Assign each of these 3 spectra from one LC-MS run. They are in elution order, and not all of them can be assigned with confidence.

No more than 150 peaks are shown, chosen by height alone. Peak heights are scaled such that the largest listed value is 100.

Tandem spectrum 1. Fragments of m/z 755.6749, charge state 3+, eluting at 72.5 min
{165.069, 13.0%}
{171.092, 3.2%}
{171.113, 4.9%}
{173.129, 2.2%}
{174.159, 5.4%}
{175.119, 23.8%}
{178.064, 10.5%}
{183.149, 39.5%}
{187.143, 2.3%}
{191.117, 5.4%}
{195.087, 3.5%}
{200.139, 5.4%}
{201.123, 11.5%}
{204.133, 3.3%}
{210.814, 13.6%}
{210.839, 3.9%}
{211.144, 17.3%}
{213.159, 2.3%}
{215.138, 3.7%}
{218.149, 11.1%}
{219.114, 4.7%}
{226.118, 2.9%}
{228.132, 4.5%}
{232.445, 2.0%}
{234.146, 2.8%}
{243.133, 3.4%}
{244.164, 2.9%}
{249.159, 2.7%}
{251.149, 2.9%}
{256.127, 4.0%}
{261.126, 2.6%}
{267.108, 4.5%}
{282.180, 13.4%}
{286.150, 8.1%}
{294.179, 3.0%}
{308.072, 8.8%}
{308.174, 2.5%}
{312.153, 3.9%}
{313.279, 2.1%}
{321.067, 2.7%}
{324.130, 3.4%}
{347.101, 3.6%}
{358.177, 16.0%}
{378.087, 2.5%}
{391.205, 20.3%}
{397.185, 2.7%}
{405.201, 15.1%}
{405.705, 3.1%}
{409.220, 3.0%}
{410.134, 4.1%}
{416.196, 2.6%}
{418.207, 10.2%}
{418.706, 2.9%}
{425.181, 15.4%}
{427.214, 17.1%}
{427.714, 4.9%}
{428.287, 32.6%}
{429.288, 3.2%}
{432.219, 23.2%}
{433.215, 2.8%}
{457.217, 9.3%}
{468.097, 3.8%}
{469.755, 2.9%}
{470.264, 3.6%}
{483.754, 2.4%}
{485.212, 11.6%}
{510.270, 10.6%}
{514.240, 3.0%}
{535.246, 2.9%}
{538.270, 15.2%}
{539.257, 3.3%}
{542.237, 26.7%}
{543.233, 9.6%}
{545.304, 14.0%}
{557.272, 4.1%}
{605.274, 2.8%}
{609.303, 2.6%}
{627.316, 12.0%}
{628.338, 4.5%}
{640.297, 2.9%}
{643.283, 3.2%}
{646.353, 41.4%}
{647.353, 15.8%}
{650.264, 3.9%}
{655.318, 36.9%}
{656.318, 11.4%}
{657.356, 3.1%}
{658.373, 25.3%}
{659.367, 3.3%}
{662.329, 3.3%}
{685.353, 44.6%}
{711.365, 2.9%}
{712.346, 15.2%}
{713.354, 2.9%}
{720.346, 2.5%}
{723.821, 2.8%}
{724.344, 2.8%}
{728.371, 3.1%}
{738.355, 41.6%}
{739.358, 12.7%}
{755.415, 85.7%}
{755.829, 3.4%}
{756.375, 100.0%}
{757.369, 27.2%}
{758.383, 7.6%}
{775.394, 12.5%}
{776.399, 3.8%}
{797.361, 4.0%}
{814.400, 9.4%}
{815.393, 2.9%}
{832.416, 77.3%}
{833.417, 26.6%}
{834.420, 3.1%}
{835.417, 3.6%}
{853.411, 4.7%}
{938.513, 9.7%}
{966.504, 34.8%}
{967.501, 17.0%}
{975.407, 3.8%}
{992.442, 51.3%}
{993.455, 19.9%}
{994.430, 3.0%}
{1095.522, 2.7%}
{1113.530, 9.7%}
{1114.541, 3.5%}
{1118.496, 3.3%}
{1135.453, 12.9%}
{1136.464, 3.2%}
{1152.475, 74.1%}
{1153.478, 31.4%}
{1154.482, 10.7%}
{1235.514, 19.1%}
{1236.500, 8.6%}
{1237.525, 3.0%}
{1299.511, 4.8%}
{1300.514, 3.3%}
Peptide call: AFEHGITPIM[Oxidation]C[Carbamidomethyl]C[Carbamidomethyl]GETLT[Formyl]QR
P(correct): 90%
Other possibilities: none in contention
Peaks accounted for: 171.11 int. GI, 175.12 y1, 183.15 int. PI-28, 187.14 int. IT-28, 191.12 a2, 195.09 int. HG, 211.14 int. PI, 215.14 int. IT, 219.11 b2, 243.13 int. LT[Formyl], 261.13 int. IM[Oxidation], 267.11 int. EH, 286.15 y2-17, 308.07 int. M[Oxidation]C[Carbamidomethyl], 308.17 int. HGI, 321.07 int. C[Carbamidomethyl]C[Carbamidomethyl], 324.13 int. EHG, 347.10 int. C[Carbamidomethyl]GE, 358.18 int. PIM[Oxidation], 378.09 int. C[Carbamidomethyl]C[Carbamidomethyl]G, 409.22 int. HGIT, 418.21 b8-18^2, 418.71 b8-18^2 13C, 427.21 b8^2, 427.71 b8^2 13C, 432.22 y3, 433.22 y3 13C, 457.22 a4, 468.10 int. M[Oxidation]C[Carbamidomethyl]C[Carbamidomethyl], 483.75 b9^2, 485.21 b4, 514.24 a5, 542.24 b5, 543.23 b5 13C, 545.30 y4, 557.27 b10^2, 627.32 a6, 628.34 y5-18, 646.35 y5, 647.35 y5 13C, 650.26 y10^2, 655.32 b6, 656.32 b6 13C, 738.36 b7-18, 739.36 b7-18 13C, 775.39 y6, 776.40 y6 13C, 814.40 y7-18, 815.39 y7-17, 832.42 y7, 833.42 y7 13C, 834.42 y7 13C2, 835.42 b8-18, 853.41 b8, 938.51 a9, 966.50 b9, 967.50 b9 13C, 975.41 y8-17, 992.44 y8, 993.46 y8 13C, 1095.52 b10-18, 1113.53 b10, 1114.54 b10 13C, 1135.45 y9-17, 1136.46 y9-17 13C, 1152.48 y9, 1153.48 y9 13C, 1154.48 y9 13C2, 1235.51 y10-64, 1236.50 y10-64 13C, 1299.51 y10, 1300.51 y10 13C

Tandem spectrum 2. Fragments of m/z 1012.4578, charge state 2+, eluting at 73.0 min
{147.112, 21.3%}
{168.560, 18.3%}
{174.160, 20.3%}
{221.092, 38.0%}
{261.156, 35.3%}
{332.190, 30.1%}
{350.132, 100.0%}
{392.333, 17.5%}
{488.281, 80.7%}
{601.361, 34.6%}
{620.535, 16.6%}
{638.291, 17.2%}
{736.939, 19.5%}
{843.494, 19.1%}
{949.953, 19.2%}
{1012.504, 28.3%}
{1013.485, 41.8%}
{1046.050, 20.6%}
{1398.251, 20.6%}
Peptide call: YGEYYN[Deamidated]GSNGM[Oxidation]GIIGVANK
P(correct): 50%
Other possibilities: YGEYYNGSN[Deamidated]GM[Oxidation]GIIGVANK (confidence 35%); other (confidence 15%)
Peaks accounted for (best match): 147.11 y1, 221.09 b2, 261.16 y2, 332.19 y3, 350.13 b3, 488.28 y5, 601.36 y6

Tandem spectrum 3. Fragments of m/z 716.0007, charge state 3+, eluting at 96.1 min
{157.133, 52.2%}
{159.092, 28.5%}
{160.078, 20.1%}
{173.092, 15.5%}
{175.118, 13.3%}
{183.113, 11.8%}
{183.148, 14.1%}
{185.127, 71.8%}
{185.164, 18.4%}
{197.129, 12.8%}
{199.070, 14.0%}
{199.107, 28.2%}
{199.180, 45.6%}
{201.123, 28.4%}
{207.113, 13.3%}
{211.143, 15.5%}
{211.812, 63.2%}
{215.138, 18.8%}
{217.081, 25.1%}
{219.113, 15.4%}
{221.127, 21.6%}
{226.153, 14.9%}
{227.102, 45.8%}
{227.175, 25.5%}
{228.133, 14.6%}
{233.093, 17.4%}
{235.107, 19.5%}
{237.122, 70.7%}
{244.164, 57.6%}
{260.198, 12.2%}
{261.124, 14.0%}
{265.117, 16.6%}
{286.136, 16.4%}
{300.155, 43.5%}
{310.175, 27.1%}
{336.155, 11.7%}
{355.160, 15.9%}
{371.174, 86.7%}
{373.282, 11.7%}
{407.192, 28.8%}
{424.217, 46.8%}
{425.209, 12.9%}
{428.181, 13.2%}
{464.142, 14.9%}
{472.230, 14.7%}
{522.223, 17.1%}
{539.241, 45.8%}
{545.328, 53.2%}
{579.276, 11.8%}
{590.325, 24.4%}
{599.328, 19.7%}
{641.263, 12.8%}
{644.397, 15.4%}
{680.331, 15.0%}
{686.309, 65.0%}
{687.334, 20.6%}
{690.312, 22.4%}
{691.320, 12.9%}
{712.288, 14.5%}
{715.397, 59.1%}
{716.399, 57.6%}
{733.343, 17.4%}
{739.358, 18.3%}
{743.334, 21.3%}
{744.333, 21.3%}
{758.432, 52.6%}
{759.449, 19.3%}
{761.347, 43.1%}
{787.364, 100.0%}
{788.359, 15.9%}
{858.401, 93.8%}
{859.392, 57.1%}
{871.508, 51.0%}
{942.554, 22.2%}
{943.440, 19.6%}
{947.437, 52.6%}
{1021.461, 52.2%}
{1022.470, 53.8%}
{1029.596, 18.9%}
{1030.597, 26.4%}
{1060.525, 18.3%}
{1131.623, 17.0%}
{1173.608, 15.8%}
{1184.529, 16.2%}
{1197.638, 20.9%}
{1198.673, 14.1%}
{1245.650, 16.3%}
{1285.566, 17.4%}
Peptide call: LLM[Oxidation]NSDAVTYYATFDNYK at M+1
P(correct): 99%
Other possibilities: none in contention
Peaks accounted for: 199.18 a2, 227.18 b2, 261.12 y4-18^2, 286.14 int. DAV, 310.18 y2, 336.16 int. YAT, 407.19 y3-17, 424.22 y3, 428.18 int. TYY, 464.14 int. M[Oxidation]NSD, 522.22 y4-17, 539.24 y4, 686.31 y5, 690.31 b6, 691.32 b6 13C, 733.34 a7, 743.33 b7-18, 744.33 b7-17, 761.35 b7, 787.36 y6, 788.36 y6 13C, 858.40 y7, 859.39 y7 13C, 943.44 b9-18, 1021.46 y8, 1022.47 y8 13C, 1060.53 b10-64, 1184.53 y9, 1285.57 y10

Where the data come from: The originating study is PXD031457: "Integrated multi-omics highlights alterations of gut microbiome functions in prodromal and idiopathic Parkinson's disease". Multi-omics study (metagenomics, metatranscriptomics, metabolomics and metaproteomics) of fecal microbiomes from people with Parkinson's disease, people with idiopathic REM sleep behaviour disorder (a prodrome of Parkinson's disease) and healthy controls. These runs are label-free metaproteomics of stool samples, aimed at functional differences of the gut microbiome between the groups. The sample: organism: human gut metagenome; material: feces. Proteins were cut into peptides with trypsin. Acquisition was done on Q Exactive HF.